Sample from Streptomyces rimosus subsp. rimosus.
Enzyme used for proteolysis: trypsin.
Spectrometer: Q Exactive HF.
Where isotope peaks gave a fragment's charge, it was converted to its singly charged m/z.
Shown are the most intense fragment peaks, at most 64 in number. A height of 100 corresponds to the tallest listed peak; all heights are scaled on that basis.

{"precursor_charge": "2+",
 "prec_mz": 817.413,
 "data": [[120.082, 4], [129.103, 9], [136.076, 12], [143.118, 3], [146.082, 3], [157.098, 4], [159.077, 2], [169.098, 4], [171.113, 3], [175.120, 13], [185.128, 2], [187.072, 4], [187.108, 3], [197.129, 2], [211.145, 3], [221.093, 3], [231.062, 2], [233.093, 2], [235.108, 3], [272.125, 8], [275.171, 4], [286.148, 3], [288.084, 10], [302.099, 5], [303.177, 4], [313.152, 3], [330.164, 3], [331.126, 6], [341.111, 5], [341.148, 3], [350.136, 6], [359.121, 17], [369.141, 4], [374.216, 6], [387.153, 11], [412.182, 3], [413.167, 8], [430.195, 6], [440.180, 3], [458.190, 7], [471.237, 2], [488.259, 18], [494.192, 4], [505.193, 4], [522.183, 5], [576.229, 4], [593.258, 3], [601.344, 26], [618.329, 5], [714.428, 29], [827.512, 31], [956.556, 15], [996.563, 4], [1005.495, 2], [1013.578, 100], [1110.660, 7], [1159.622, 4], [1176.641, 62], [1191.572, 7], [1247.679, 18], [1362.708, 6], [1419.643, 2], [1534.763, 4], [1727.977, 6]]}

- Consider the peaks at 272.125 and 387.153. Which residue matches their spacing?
  The distance between the peaks is 115.028, which fits the residue mass of aspartate (D), 115.027.

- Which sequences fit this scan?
  VGDDAYGELLLNAQR
Confidence: 99%

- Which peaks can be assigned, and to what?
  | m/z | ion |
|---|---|
| 129.103 | a2+ |
| 136.076 | imm(Y) |
| 157.098 | b2+ |
| 159.077 | DA-CO internal |
| 175.120 | y1+ |
| 187.072 | DA internal |
| 221.093 | YG internal |
| 231.062 | DD internal |
| 235.108 | AY internal |
| 272.125 | b3+ |
| 288.084 | GDD internal |
| 302.099 | DDA internal |
| 303.177 | y2+ |
| 350.136 | DAY internal |
| 359.121 | GDDA internal |
| 369.141 | b4-H2O+ |
| 374.216 | y3+ |
| 387.153 | b4+ |
| 430.195 | a5+ |
| 440.180 | b5-H2O+ |
| 458.190 | b5+ |
| 471.237 | y4-NH3+ |
| 488.259 | y4+ |
| 601.344 | y5+ |
| 714.428 | y6+ |
| 827.512 | y7+ |
| 956.556 | y8+ |
| 1013.578 | y9+ |
| 1159.622 | y10-NH3+ |
| 1176.641 | y10+ |
| 1247.679 | y11+ |
| 1362.708 | y12+ |
| 1534.763 | y14+ |

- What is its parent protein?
  Ribokinase (rbsK, A0ABY3Z6T1), residues 66 to 80.

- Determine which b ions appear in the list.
  b2, b3, b4 and b5.